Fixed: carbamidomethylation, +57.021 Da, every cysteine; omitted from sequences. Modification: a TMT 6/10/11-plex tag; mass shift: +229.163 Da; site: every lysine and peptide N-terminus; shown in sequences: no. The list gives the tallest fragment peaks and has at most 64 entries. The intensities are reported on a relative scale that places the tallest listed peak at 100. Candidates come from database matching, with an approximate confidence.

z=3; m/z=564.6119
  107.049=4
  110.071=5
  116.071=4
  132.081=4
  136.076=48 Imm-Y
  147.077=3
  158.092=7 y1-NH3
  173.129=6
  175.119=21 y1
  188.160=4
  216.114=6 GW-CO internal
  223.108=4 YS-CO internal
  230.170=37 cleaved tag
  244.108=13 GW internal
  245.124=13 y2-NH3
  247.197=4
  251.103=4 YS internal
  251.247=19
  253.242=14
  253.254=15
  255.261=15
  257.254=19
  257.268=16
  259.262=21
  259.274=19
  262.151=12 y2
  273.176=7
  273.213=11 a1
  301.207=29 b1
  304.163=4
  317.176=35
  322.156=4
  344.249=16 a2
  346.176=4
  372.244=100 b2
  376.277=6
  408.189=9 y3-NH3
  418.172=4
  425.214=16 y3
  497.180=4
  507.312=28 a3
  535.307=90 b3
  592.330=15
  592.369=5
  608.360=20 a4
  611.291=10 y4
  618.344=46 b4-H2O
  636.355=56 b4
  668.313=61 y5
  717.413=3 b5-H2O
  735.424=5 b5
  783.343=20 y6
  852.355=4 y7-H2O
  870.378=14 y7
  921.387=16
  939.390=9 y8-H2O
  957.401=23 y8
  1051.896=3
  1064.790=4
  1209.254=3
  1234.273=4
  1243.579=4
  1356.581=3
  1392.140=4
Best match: AAYTVSSN[+0.9840]GWYSR [0.99]
Modified residues: deamidation on N8
Formula: C73[13C]4H111N18[15N]O24
Calculated monoisotopic mass: 1690.8154 Da
Explained intensity: 71%
Backbone bonds with an ion: 12 of 12
Protein: Vitellogenin domain-containing protein (MGAL_10B076141, A0A8B6HLJ4)
Location: 177-189
Precursor neutral mass: 1690.814 Da
Order not fixed by the main ion series: none

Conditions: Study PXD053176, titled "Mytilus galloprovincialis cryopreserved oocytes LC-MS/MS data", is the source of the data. Biological source: Mytilus galloprovincialis. Sample details: material: oocytes; multiplexed conditions: seawater control, DMSO 1.5 M, ethylene glycol 1.5 M, each cryoprotectant with flash freezing or monitored slow freezing; fraction: 3. The proteins underwent trypsin digestion. The peptides were measured on LTQ Orbitrap Elite.